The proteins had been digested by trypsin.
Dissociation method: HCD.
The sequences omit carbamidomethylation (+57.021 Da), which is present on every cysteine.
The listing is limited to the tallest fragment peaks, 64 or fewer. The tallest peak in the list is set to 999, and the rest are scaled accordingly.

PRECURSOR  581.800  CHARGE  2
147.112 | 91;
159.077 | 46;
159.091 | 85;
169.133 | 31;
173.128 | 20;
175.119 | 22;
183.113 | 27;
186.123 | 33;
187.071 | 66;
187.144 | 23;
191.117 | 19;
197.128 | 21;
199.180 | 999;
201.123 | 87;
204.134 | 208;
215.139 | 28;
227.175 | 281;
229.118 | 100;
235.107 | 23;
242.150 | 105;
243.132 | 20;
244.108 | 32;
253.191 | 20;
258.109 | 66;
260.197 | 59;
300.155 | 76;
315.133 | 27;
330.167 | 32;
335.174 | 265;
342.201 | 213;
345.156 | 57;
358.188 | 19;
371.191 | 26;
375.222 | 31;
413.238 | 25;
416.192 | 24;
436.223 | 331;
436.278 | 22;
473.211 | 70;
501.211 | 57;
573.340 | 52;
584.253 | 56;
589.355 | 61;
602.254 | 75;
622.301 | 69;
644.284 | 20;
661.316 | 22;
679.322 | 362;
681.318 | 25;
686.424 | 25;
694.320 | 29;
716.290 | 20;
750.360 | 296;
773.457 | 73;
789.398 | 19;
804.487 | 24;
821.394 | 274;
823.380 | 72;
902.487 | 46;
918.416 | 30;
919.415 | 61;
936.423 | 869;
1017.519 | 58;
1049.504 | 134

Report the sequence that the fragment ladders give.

The 2+ precursor ion, m/z 581.800, has neutral mass 1161.585 Da.

With water plus a proton (19.018) as the starting point, the y ladder from the C-terminus reads:
y1 147.112: +128.094 = K
y2 204.134: +57.022 = G
y3 335.174: +131.040 = M
y4 436.223: +101.049 = T
y5 622.301: +186.078 = W
y6 679.322: +57.021 = G
y7 750.360: +71.038 = A
y8 821.394: +71.034 = A
y9 936.423: +115.029 = D
y10 1049.504: +113.081 = L/I
From the final y ion to the full peptide (MH+): 113.09 = L/I

Stepping through the b ions from the N-terminus, beginning from a proton (1.007):
b2 227.175: +226.168 = possibly L/I + L/I
b3 342.201: +115.026 = D
b4 413.238: +71.037 = A

This spectrum was matched to LLDAAGWTMGK, which has a computed mass of 1161.585 Da. The steps do not tell L from I, so the letters chosen there are not shown by the ladders.

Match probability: 0.99
What each peak is: a2 at 199.18 | y9 at 936.42 | y6 at 679.32 | y4 at 436.22 | y7 at 750.36 | b2 at 227.18 | y8 at 821.39 | y3 at 335.17 | b3 at 342.20 | y2 at 204.13 | y10 at 1049.50 | int. LD at 229.12 | y1 at 147.11 | int. LD-CO at 201.12 | Imm-W at 159.09 | int. LDA at 300.16 | y5 at 622.30 | int. DA at 187.07 | int. DAA at 258.11 | int. GWT at 345.16 | int. DA-CO at 159.08 | y2-H2O at 186.12 | int. GW at 244.11 | y9-H2O at 918.42 | int. LDAA at 371.19 | b4 at 413.24 | int. AGWT at 416.19 | y6-H2O at 661.32